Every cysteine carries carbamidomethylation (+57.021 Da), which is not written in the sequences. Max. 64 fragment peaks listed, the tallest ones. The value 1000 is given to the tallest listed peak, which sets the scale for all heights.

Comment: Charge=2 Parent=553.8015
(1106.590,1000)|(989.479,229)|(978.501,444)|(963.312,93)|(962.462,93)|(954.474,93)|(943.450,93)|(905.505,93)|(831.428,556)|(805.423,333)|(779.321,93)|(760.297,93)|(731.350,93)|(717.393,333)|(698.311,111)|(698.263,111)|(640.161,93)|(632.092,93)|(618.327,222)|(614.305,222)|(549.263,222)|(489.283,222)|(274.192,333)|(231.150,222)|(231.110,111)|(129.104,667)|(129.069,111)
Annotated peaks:
* 274.192 = y2
* 618.327 = y5
* 717.393 = y6
* 831.428 = y7
* 978.501 = y8
* 489.283 = b4
Possible peptides:
1) KFNVNTEVR: firm, 99%
Formula: C48H79N15O15 | Theoretical neutral mass: 1105.5880 Da | Explained intensity: 33% | Species: Cicer arietinum | Measured neutral mass: 1105.588 Da | Residues whose order the peaks leave open: N5-E7, V8-R9

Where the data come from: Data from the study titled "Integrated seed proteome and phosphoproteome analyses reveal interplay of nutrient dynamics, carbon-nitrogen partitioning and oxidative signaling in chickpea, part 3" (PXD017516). The sample originates from Cicer arietinum. The proteins had been digested by trypsin. Tandem mass spectra were obtained on TripleTOF 6600.